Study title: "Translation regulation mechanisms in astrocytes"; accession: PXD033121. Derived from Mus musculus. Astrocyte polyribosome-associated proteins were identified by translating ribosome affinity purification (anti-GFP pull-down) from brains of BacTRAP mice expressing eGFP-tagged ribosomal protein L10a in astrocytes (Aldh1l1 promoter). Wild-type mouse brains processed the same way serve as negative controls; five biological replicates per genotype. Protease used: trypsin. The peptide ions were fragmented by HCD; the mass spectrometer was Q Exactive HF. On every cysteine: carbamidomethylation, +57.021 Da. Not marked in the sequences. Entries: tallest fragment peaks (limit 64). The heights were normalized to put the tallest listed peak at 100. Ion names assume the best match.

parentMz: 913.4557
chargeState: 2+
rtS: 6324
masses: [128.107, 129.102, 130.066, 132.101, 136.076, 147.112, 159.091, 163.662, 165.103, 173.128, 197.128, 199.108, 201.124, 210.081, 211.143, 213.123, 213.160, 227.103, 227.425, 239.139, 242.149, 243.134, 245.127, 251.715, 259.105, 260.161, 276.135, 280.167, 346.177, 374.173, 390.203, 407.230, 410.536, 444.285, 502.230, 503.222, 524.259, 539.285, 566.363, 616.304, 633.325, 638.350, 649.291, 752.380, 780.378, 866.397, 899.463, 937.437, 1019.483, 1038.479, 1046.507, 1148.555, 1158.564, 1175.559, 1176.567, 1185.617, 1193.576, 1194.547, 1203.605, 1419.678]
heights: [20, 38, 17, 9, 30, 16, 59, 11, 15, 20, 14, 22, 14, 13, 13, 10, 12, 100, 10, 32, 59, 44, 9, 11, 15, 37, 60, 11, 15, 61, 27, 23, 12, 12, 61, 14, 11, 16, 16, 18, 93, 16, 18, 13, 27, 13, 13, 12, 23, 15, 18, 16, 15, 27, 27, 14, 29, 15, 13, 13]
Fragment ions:
m/z 128.107: a1+
m/z 132.101: y1+
m/z 239.139: b2-H2O+
m/z 242.149: y2-H2O+
m/z 243.134: y2-NH3+
m/z 260.161: y2+
m/z 374.173: EFP internal
m/z 390.203: y3-NH3+
m/z 407.230: y3+
m/z 502.230: PEFQ internal
m/z 539.285: b5-H2O+
m/z 616.304: y5-NH3+
m/z 633.325: y5+
m/z 638.350: b6-H2O+
m/z 752.380: b7-H2O+
m/z 780.378: y6+
m/z 899.463: b8-H2O+
m/z 1038.479: y8-H2O+
m/z 1046.507: b9+
m/z 1175.559: b10-H2O+
m/z 1176.567: b10-NH3+
m/z 1193.576: b10+
m/z 1419.678: b12+
Interpretation: [+42.0106]-LTGKDVNFEFPEFQL
ID confidence: very low, 25%
Next best: LTGK[+42.0106]DVNFEFPEFQL (very low, 10%)
Positional isomers that this scan does not fully resolve.